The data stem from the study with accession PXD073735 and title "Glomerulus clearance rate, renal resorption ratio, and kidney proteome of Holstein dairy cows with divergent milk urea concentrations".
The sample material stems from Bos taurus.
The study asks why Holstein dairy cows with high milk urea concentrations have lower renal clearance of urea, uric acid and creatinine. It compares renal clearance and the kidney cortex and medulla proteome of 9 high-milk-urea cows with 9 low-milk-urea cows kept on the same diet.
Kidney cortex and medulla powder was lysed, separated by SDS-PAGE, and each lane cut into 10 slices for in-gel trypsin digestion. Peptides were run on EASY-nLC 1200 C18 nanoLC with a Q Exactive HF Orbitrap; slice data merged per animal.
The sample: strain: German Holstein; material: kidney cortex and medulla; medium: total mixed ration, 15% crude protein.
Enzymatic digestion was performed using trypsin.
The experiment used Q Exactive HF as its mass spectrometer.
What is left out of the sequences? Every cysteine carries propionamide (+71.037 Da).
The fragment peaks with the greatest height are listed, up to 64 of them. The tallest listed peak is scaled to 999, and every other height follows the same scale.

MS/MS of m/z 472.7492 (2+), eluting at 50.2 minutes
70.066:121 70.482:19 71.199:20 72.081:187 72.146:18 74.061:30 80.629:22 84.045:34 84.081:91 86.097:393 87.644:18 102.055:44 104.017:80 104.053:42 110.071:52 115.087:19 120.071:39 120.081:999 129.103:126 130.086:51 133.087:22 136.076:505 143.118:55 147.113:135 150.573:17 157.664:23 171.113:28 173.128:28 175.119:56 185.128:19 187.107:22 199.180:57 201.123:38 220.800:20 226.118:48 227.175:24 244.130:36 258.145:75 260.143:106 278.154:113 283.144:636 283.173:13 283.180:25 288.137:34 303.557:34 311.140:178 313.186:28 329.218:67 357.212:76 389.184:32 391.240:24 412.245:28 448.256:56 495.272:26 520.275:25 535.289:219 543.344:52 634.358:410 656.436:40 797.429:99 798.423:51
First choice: FYVSGLMK
Confidence in the match: confident, 99%
Mods: none
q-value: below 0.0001
Protein match: Adipocyte plasma membrane-associated protein (APMAP, Q3T0E5)
Precursor neutral mass: 943.484 Da
Annotated peaks:
72.081  immonium V
84.081  immonium K-NH3
86.097  immonium L/I
104.053  immonium M
120.081  immonium F
129.103  y1-H2O+
130.086  y1-NH3+
136.076  immonium Y
143.118  internal GL-CO
147.113  y1+
171.113  internal GL
187.107  internal VS
226.118  internal VSG-H2O
244.130  internal VSG
258.145  internal SGL
260.143  y2-H2O+
278.154  y2+
283.144  a2+
311.140  b2+
357.212  internal VSGL
389.184  internal SGLM
391.240  y3+
448.256  y4+
535.289  y5+
634.358  y6+
797.429  y7+